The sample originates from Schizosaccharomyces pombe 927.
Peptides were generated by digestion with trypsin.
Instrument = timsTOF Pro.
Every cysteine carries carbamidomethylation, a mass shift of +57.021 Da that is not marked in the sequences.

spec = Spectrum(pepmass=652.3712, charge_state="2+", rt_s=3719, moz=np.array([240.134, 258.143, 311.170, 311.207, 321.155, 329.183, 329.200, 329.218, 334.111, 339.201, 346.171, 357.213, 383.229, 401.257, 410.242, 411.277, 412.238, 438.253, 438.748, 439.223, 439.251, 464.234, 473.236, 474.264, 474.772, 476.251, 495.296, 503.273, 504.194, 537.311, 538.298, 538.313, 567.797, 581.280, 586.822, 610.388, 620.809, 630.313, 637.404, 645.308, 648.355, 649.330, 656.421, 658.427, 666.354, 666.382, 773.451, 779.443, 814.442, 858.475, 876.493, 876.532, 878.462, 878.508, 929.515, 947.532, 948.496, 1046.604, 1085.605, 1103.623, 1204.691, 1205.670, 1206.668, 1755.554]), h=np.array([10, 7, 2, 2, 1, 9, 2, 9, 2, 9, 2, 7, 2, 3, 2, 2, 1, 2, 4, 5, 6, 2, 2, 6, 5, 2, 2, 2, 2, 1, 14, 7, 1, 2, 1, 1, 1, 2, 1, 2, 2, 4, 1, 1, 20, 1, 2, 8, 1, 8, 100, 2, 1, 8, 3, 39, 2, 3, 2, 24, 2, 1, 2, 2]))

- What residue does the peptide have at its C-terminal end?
  Arginine, R.

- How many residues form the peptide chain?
  A total of 12 residues.

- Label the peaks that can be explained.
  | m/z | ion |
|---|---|
| 876.493 | y7 |
| 947.532 | y8 |
| 1103.623 | y10 |
| 666.354 | y5 |
| 538.298 | y4 |
| 240.134 | b3-H2O |
| 339.201 | b4-H2O |
| 329.183 | int QVT |
| 329.218 | a4 |
| 779.443 | y6 |
| 858.475 | y7-H2O |
| 357.213 | b4 |
| 258.143 | b3 |
| 474.264 | y8 2+ |
| 439.223 | y3 |
| 649.330 | y5-NH3 |
| 438.748 | y7 2+ |
| 1046.604 | y9 |
| 929.515 | y8-H2O |
| 1085.605 | y10-H2O |
| 648.355 | y5-H2O |
| 1204.691 | y11 |
| 311.170 | int QVT-H2O |
| 410.242 | b5-H2O |
| 321.155 | y2-NH3 |

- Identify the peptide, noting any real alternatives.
  VTGVAPLQVTYR
Certainty: very strong